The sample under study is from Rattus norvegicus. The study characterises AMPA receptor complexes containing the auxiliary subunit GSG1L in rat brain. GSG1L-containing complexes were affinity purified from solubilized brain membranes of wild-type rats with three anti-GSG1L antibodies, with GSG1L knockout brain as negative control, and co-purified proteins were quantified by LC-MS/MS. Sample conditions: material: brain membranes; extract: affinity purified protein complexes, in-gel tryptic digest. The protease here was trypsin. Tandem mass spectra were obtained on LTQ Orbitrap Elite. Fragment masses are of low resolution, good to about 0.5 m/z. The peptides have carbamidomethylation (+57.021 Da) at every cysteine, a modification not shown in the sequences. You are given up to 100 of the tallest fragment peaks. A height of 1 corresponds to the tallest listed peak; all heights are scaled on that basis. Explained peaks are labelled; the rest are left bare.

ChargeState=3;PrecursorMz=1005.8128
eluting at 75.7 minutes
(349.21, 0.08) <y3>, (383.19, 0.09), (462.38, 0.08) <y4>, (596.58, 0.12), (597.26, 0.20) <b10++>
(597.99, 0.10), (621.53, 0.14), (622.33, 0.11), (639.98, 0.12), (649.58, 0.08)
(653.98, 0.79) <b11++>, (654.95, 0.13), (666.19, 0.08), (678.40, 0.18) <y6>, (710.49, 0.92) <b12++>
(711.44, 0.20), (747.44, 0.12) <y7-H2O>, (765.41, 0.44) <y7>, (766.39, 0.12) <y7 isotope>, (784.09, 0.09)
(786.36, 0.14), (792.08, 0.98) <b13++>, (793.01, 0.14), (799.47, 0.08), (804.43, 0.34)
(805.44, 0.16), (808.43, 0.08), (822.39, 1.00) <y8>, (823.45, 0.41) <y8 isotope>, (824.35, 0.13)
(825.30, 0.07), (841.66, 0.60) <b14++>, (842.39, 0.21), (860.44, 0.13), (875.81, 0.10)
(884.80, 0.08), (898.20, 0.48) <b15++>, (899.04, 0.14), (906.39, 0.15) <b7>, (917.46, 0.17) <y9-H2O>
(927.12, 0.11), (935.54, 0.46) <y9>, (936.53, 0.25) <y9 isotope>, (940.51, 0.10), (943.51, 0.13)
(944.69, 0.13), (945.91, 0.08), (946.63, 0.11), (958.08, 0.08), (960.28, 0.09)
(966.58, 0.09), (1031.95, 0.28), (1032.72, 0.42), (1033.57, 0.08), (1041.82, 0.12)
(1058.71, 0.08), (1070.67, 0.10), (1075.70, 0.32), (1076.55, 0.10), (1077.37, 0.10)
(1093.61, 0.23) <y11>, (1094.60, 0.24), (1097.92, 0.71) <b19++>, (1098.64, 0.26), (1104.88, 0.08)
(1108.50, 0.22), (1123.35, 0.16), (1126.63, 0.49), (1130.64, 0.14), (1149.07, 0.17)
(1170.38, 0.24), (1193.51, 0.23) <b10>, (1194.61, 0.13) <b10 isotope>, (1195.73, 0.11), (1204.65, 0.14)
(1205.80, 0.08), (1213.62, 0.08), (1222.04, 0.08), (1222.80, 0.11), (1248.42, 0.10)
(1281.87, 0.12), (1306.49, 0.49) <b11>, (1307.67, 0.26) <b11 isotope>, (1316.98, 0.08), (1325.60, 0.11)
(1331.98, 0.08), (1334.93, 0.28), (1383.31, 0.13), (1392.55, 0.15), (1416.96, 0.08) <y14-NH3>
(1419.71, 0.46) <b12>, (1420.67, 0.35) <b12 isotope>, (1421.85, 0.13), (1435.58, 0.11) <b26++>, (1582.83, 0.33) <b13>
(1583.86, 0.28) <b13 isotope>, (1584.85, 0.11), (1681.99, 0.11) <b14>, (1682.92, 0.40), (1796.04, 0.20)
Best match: (fo)-M(ox)RECDGLTDALLYVIQSALGSSEIDSK
Assignment confidence: 0.75